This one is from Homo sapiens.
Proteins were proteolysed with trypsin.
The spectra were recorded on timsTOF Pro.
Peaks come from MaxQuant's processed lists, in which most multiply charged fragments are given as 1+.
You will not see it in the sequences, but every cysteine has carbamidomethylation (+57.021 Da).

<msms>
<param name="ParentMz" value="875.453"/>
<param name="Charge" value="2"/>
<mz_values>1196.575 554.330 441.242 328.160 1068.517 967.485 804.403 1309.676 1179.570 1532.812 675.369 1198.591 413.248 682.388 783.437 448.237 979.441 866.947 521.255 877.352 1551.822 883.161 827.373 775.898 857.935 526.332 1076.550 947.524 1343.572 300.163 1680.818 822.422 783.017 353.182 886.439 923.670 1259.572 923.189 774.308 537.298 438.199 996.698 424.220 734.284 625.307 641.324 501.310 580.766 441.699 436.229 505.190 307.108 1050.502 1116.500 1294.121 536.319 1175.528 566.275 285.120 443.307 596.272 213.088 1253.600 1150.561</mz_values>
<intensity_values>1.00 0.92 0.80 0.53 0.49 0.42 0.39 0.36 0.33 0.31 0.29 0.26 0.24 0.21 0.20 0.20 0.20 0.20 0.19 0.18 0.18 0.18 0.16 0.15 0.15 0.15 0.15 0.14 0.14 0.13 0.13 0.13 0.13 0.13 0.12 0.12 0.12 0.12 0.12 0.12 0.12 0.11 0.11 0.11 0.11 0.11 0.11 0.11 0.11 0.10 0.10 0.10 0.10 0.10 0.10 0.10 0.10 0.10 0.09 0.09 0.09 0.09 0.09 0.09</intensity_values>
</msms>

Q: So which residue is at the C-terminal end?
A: That is lysine (K).

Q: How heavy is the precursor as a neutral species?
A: (m/z − 1.00728) × 2 = 1748.891 Da.

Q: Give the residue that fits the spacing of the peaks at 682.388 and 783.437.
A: The gap comes to 101.049. The residue that fits is threonine (T), residue mass 101.048.

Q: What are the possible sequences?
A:
- AQQLIQTYELNETAK [0.99]

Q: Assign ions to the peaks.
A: a3 = 300.163, b3 = 328.160, a4 = 413.248, b4-NH3 = 424.220, b4 = 441.242, y4 = 448.237, a5 = 526.332, b5-H2O = 536.319, b5-NH3 = 537.298, b5 = 554.330, y6 = 675.369, b6 = 682.388, y13 2+ = 775.898, b7 = 783.437, y7 = 804.403, parent-NH3 2+ = 866.947, y8 = 967.485, y9-H2O = 1050.502, y9 = 1068.517, y10-NH3 = 1179.570, y10 = 1196.575, y11 = 1309.676, y13-H2O = 1532.812

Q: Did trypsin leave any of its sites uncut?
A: None present.

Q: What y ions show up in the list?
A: y4, y6, y7, y8, y9, y10, y11 and y13.

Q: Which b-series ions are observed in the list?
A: b3, b4, b5, b6 and b7.

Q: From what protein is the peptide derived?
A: 1-phosphatidylinositol 4,5-bisphosphate phosphodiesterase delta-3 (PLCD3, Q8N3E9), residues 292 to 306.